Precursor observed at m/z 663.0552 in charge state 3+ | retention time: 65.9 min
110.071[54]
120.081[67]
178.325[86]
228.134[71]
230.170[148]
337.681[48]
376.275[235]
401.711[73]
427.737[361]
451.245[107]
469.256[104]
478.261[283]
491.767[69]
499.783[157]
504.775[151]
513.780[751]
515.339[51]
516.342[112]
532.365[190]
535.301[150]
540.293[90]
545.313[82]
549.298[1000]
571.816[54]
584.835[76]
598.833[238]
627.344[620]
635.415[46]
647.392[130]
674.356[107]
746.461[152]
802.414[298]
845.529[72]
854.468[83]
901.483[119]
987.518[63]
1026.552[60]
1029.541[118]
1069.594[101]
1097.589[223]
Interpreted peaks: {"376.275": "y1 +K(+229.16)", "532.365": "y3 +GV", "647.392": "y4 +D", "746.461": "y5 +V", "845.529": "y6 +V", "545.313": "b3 +(+229.16)-SEV", "674.356": "b4 +E", "802.414": "b5 +Q", "901.483": "b6 +V", "1029.541": "b7 +Q", "515.339": "y3-17", "230.170": "intact tag"}
Best match: (+229.16)-SEVEQVQLVVDGVK(+229.16) - very strong, 99%
Modified residues: a TMT 6/10/11-plex tag on the N-terminus and a TMT 6/10/11-plex tag on K14
Chemical formula: C82[13C]8H153N19[15N]2O28
Explained intensity: 24%
Bond coverage: 10 of 13
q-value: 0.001
Protein match: Creatine kinase M-type (Ckm, P07310)
Protein's organism: Mus musculus
Cleavage: one end was not made by the enzyme
Order not shown by the fragments: S1-V3, G12-V13

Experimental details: Sampled organism(s): Mus musculus. The study asks how the natural compound Corylin delays aging in mice, using proteome, phosphoproteome and lysine acetylome profiling of quadriceps, kidney and liver from male and female mice. Young, aged, and aged Corylin-treated mice are compared, with samples multiplexed by TMT 10-plex labeling alongside a pooled reference channel. These runs are the phosphoproteome part. Proteins were digested with trypsin. Instrument of acquisition: Orbitrap Fusion Lumos.